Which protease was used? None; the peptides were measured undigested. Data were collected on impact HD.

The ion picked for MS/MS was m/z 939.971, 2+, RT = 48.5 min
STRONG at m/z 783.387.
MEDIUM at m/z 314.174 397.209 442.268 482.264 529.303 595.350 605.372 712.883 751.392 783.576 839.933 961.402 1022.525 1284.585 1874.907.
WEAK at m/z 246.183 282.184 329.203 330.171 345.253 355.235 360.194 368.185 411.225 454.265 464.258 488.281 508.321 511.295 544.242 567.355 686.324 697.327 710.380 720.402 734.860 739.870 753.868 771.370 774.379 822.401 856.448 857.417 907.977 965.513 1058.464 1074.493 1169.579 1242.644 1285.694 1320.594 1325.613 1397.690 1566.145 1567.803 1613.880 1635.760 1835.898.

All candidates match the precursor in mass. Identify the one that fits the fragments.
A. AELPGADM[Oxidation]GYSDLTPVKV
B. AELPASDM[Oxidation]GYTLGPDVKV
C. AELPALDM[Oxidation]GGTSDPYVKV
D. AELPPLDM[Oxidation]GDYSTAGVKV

It's C: AELPALDM[Oxidation]GGTSDPYVKV.

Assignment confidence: very high, 99%
Ion assignments:
246.18,y2
282.18,int. LPA
314.17,b3
345.25,y3
360.19,int. PYV
397.21,int. PALD
411.23,b4
454.27,a5
464.26,b5-H2O
482.26,b5
508.32,y4
544.24,int. PALDM[Oxidation]
567.36,a6
595.35,b6
605.37,y5
710.38,b7
720.40,y6
734.86,y14^2
751.39,y15-CH4SO^2
774.38,y15-H2O^2
783.39,y15^2
839.93,y16^2
857.42,b8
907.98,prec-CH4SO^2
965.51,y9
1022.53,y10
1169.58,y11
1284.59,y12
1397.69,y13